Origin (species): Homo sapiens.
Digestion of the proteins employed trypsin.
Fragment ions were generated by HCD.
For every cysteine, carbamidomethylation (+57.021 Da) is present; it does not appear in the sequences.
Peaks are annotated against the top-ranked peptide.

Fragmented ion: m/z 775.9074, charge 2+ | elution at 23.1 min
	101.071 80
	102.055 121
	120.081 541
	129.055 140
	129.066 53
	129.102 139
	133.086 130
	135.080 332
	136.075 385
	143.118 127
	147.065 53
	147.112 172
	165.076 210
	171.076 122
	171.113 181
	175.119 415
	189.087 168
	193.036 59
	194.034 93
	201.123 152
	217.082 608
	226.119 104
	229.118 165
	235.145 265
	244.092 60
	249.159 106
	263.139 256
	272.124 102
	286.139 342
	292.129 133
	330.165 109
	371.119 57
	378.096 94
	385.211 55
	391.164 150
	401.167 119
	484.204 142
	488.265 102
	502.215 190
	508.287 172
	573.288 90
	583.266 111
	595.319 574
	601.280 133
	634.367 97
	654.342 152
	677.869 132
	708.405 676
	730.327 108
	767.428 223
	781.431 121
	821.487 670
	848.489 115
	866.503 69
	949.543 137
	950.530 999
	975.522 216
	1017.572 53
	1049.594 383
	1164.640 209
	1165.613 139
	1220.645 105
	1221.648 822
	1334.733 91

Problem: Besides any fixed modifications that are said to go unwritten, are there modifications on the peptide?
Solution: Yes: deamidation on Q7.

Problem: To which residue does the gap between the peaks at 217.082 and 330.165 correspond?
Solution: They sit 113.083 apart, and that matches leucine or isoleucine (L/I) (residue mass 113.084).

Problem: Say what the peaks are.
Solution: 175.119 [y1], 508.287 [y4], 595.319 [y5], 708.405 [y6], 821.487 [y7], 950.530 [y8], 1049.594 [y9], 1221.648 [y11], 1334.733 [y12], 217.082 [b2], 330.165 [b3], 502.215 [b5], 601.280 [b6], 730.327 [b7], 484.204 [b5-H2O], 583.266 [b6-H2O], 189.087 [a2], 573.288 [a6], 143.118 [IG-CO internal], 171.113 [IG internal], 201.123 [LS internal], 229.118 [DI internal], 272.124 [GDV internal], 286.139 [DIG internal], 401.167 [DIGD internal], 120.081 [imm F]

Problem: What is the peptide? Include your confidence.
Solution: TDIGDVQ(+0.98)ILSSFVR, 99%

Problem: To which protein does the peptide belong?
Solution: Peroxisomal sarcosine oxidase (PIPOX, Q9P0Z9), residues 290 to 303.

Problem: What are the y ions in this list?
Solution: y1, y4, y5, y6, y7, y8, y9, y11 and y12.